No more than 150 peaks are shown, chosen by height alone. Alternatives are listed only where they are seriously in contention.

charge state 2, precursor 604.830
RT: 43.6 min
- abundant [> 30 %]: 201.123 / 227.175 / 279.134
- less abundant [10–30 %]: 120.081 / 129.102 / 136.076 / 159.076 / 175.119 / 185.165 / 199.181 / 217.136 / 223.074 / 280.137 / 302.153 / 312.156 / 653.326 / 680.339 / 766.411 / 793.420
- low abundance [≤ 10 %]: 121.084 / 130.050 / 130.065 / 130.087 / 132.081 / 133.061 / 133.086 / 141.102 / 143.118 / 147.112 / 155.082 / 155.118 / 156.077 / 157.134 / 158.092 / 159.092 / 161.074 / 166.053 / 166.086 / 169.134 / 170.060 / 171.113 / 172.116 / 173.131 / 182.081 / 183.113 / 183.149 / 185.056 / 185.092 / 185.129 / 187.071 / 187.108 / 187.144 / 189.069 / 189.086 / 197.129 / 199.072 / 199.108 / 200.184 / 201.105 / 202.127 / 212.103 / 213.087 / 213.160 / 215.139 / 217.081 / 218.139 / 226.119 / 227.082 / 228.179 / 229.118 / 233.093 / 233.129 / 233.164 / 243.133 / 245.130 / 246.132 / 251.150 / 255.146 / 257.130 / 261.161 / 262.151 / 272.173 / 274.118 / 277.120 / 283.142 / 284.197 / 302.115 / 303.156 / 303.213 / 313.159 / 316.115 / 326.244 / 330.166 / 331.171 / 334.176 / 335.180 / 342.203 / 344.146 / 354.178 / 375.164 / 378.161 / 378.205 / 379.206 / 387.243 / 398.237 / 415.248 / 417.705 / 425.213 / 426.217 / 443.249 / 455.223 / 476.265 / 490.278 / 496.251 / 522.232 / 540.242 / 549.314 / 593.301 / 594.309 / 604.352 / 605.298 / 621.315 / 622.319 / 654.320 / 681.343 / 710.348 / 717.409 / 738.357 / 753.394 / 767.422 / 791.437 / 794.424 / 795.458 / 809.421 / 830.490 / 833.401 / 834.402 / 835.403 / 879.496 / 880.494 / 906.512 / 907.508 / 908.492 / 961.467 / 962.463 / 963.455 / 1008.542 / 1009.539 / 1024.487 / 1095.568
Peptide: LSEILLDYSR
Reliability: 99%
Not ruled out: none close
Modified residues: none | Chemical formula: C54H89N13O18 | Intensity explained: 20% | Protein match: Solute carrier family 12 member 3 (Slc12a3, P59158) | Position in protein: 940-949
Peak annotations: 201.123: b2 | 136.076: imm(Y) | 175.119: y1 | 653.326: y5 | 766.411: y6 | 312.156: b3-H2O | 425.213: y3 | 183.113: b2-H2O | 330.166: b3 | 879.496: y7 | 540.242: y4 | 173.131: a2 | 202.127: b2 iso1 | 1008.542: y8 | 262.151: y2 | 1095.568: y9 | 880.494: y7 iso1 | 313.159: b3-H2O iso1 | 158.092: y1-NH3 | 1009.539: y8 iso1 | 443.249: b4 | 331.171: b3 iso1 | 426.217: y3 iso1 | 522.232: y4-H2O | 342.203: int. LLD

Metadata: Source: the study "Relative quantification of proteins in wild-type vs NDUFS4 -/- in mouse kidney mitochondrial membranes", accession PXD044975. Sample from Mus musculus. The study examines how loss of complex I subunit NDUFS4, in a mouse model of Leigh syndrome, affects complex I structure, assembly and function. This dataset gives label-free relative quantification of proteins in kidney mitochondrial membranes from wild-type and ndufs4 knockout littermates, with repeated injections of one sample per genotype. Recorded for this sample: material: kidney mitochondrial membranes; genotype: wild type; health: healthy; time: age 4-5 weeks. Peptides were produced with trypsin as the protease. Run on Q Exactive HF, fragmented with HCD.